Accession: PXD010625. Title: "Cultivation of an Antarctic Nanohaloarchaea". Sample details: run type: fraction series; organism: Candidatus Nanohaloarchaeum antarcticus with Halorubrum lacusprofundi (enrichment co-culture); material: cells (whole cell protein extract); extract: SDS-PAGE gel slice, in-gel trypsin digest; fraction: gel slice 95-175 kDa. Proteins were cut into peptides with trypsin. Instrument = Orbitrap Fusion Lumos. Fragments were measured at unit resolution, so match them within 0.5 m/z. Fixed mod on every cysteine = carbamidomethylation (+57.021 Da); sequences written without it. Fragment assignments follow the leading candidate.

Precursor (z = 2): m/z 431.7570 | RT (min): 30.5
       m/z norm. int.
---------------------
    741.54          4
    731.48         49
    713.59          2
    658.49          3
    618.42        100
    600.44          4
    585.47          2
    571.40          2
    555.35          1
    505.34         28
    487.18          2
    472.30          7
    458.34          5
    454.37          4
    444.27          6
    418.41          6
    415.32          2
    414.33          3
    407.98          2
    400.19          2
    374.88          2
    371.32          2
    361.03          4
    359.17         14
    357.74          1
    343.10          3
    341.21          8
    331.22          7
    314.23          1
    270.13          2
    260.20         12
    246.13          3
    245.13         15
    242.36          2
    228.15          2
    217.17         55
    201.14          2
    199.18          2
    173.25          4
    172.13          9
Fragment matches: 618.42 (y6), 217.17 (a2), 731.48 (y7), 505.34 (y5), 245.13 (b2), 260.20 (y2), 341.21 (b3-NH3), 331.22 (y3), 418.41 (y4), 600.44 (y6-H2O)
Rank 1: MLLSSAIK (prob. 99%)
Molecular formula: C38H71N9O11S; Precursor error: +0.1 ppm; Explained intensity: 74%; Backbone bonds with an ion: 6 of 7; Residues the ladder does not order: I7-K8